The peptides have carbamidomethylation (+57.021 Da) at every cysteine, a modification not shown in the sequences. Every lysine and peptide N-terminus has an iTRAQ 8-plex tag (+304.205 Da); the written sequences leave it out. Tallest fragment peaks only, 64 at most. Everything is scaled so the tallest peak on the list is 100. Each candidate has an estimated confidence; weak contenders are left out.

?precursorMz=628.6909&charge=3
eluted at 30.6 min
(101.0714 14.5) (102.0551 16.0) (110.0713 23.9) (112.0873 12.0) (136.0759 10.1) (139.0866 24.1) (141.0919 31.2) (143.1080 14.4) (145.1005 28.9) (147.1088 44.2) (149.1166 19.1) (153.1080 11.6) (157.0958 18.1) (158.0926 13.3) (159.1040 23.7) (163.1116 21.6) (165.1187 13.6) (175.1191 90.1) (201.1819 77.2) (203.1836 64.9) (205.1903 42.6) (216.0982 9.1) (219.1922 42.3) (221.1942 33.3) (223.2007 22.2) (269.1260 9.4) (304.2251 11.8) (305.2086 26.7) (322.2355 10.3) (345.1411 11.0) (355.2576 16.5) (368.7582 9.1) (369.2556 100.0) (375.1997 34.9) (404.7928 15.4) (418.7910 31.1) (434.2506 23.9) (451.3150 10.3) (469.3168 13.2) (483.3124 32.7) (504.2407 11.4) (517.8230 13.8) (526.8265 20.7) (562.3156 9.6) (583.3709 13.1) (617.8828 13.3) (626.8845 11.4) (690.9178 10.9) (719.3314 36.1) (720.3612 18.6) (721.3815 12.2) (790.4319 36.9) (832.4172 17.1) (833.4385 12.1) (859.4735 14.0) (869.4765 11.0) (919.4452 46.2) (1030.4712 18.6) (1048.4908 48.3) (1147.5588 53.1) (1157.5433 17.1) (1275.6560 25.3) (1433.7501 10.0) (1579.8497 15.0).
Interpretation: KVESLSQEAER - 0.99
Modified residues: only the fixed ones | Elemental formula: C66[13C]14H138N22[15N]2O27 | Monoisotopic mass: 1883.0574 Da | Mass error: -3.4 ppm | Explained intensity: 43% | Stretches of unproven order: A9-E10
Peak assignments: 101.0714 Q immonium | 102.0551 E immonium | 112.0873 R-NH3 immonium | 158.0926 y1-NH3 | 175.1191 y1 | 345.1411 int(SQE) | 369.2556 b1^2 | 375.1997 y3 | 418.7910 b2^2 | 483.3124 b3^2 | 504.2407 y4 | 517.8230 b4-H2O^2 | 526.8265 b4^2 | 583.3709 b5^2 | 617.8828 b6-H2O^2 | 626.8845 b6^2 | 690.9178 b7^2 | 719.3314 y6 | 832.4172 y7 | 919.4452 y8 | 1030.4712 y9-H2O | 1048.4908 y9 | 1147.5588 y10

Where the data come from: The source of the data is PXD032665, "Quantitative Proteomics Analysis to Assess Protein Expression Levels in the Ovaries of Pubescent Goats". The material is from Capra hircus. The study compares ovarian protein abundance between prepubertal and pubertal goats of an indigenous breed to find proteins linked to puberty onset. Left ovaries from three prepubertal and three pubertal goats were labelled with iTRAQ, pooled and analysed together by LC-MS/MS. Sample details: strain: Anhui white goat; material: ovary; itraq mix: prepubertal and pubertal ovaries. Protein digestion was performed with trypsin. The mass spectrometer used for acquisition was Q Exactive HF.